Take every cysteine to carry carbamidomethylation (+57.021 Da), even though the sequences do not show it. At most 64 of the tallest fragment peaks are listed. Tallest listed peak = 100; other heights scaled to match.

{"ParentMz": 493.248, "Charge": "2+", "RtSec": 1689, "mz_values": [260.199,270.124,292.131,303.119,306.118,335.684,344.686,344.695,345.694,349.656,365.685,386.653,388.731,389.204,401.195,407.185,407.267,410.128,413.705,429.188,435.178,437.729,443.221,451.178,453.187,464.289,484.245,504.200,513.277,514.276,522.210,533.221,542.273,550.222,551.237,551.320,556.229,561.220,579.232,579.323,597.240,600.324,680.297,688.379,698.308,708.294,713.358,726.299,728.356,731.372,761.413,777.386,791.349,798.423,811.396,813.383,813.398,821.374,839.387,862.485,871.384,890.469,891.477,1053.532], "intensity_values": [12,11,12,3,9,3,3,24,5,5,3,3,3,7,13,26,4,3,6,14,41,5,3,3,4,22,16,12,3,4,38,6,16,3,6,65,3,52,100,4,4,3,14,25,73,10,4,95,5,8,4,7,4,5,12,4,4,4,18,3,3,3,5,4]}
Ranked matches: {"[Glu->pyro-Glu]-EWHSGFLK": "90%"}
Mods: cyclisation to pyroglutamate on the N-terminus
Elemental formula: C48H64N12O11
Calculated mass: 984.4818 Da
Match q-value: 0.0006
Residues whose order the peaks leave open: none
What each peak is: 260.199 is y2+; 407.267 is y3+; 464.289 is y4+; 551.320 is y5+; 688.379 is y6+; 344.695 is y6++; 437.729 is y7++; 435.178 is b3+; 522.210 is b4+; 579.232 is b5+; 726.299 is b6+; 839.387 is b7+; 335.684 is y6-H2O++; 504.200 is b4-H2O+; 561.220 is b5-H2O+; 708.294 is b6-H2O+; 821.374 is b7-H2O+; 270.124 is a2+; 407.185 is a3+; 551.237 is a5+; 698.308 is a6+; 811.396 is a7+; 484.245 is parent-H2O++; 292.131 is int. SGF; 429.188 is int. HSGF

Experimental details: Organism of origin: Adineta vaga. Conditions of this sample: material: whole animal soluble protein extract. The digestion used trypsin. Mass spectrometer: timsTOF Pro.